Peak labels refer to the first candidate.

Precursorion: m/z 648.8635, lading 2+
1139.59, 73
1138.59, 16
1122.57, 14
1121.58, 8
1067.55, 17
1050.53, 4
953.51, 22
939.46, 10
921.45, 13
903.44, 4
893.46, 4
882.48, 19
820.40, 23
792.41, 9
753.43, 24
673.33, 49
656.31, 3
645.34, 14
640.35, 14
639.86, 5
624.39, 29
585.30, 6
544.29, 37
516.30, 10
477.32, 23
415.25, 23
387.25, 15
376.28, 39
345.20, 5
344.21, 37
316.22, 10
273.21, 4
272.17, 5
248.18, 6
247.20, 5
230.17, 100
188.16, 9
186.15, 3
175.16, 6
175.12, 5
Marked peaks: 230.17 whole tag; 316.22 a1; 344.21 b1; 376.28 y1; 387.25 a2; 415.25 b2; 477.32 y2; 516.30 a3; 544.29 b3; 624.39 y3; 639.86 prec-H2O(2+); 640.35 prec-NH3(2+); 645.34 a4; 656.31 b4-NH3; 673.33 b4; 753.43 y4; 792.41 a5; 820.40 b5; 882.48 y5; 893.46 a6; 903.44 b6-H2O; 921.45 b6; 953.51 y6
Peptide call: (tmt)-NAEEFTK(tmt)
Estimated confidence: 99%
Mods: a TMT 6/10/11-plex tag on the N-terminus and a TMT 6/10/11-plex tag on K7
Share of listed intensity explained: 73%
Bonds covered: 6 of 6
Protein: Ubiquitin-conjugating enzyme E2 L3 (Ube2l3, P68037)
Protein positions: 139-145
Species: Mus musculus
Precursor neutral mass: 1295.712 Da

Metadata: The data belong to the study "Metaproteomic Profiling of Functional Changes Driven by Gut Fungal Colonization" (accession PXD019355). Organism of origin: Mus musculus. Conditions of this sample: material: jejunal tissue. Enzyme used for proteolysis: trypsin. Run on Orbitrap Fusion Lumos, fragmented with HCD.